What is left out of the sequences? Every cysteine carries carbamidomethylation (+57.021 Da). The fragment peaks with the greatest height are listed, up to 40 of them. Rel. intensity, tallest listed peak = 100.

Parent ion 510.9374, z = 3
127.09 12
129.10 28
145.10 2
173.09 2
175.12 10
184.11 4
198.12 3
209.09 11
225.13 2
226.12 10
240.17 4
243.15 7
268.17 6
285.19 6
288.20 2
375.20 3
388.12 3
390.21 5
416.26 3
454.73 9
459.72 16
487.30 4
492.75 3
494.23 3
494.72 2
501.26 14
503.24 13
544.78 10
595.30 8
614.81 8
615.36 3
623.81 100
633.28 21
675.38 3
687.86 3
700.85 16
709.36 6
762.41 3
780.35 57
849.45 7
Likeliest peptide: [Carbamyl]-LKGTSPSSSSRPQR
Estimated probability: 98%
Chemical formula: C61H107N23O23; Calculated mass: 1529.7910 Da; Bond coverage: 6 of 13; Taxon: Homo sapiens; Residues whose order the peaks leave open: P6-Q13
Peak identities: 175.12: y(1), 501.26: y(9)++, 544.78: y(10)++, 595.30: y(11)++, 623.81: y(12)++, 687.86: y(13)++, 285.19: b(2), 492.75: y(9)-NH3++, 268.17: b(2)-NH3, 129.10: a(1), 198.12: int. PQ-CO, 226.12: int. PQ

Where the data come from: Sample origin: Homo sapiens. The sample: clinical group: histologically normal; time: adult; material: CD4+ T cells; extract: SDS-PAGE gel protein fractionation; method: gel fractionation, LTQ Orbitrap Velos; fraction: 33. Protease for the digest: trypsin. Fragmentation used: HCD.